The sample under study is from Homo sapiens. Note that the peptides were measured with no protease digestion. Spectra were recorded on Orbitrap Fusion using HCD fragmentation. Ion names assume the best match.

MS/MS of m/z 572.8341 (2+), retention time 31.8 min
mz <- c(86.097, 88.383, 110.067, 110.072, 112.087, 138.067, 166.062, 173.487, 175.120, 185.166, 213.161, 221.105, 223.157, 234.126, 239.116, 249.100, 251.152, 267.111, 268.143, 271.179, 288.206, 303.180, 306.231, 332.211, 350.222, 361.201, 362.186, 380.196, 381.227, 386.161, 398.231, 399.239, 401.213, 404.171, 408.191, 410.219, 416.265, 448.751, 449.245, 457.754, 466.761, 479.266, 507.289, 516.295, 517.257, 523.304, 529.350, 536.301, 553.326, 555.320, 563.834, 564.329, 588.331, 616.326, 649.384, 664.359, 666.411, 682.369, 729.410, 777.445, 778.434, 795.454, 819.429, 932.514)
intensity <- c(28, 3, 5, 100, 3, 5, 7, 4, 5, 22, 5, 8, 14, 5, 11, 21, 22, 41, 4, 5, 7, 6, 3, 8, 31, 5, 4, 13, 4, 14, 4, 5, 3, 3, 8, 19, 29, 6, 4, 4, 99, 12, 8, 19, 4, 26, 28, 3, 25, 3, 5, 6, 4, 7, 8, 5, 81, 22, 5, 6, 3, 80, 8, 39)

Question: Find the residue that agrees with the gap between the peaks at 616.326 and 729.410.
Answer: The spacing of 113.084 matches leucine or isoleucine (L/I), whose residue mass is 113.084.

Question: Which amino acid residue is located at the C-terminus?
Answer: Leucine or isoleucine, L/I.

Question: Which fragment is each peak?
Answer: {"110.072": "immonium H", "466.761": "y7^2", "666.411": "y5", "795.454": "y6", "267.111": "internal HE", "932.514": "y7", "350.222": "b3", "416.265": "y3", "86.097": "immonium L/I", "529.350": "y4", "523.304": "y8^2", "185.166": "a2", "251.152": "internal LH", "249.100": "internal HE-H2O", "223.157": "internal LH-CO", "386.161": "internal HEH-H2O", "380.196": "internal LHE", "479.266": "b4", "239.116": "internal HE-CO", "332.211": "b3-H2O", "507.289": "b8^2", "649.384": "y5-NH3", "288.206": "y2", "616.326": "b5", "564.329": "prec-NH3^2", "777.445": "y6-H2O", "213.161": "b2", "399.239": "y3-NH3", "563.834": "prec-H2O^2", "729.410": "b6", "271.179": "y2-NH3", "362.186": "internal LHE-H2O", "457.754": "y7-H2O^2", "517.257": "internal LHEH", "398.231": "y6^2", "588.331": "a5", "778.434": "y6-NH3", "404.171": "internal HEH", "112.087": "immonium R-NH3"}

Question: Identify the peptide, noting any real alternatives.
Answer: VLHEHIQRL
Est. probability: 99%

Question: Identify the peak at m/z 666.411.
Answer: mz=666.411; ion=y5; description=the last 5 residues (HIQRL), charge 1+

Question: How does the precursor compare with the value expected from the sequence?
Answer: The m/z should be 572.8329 in theory, so the error is +2.1 ppm.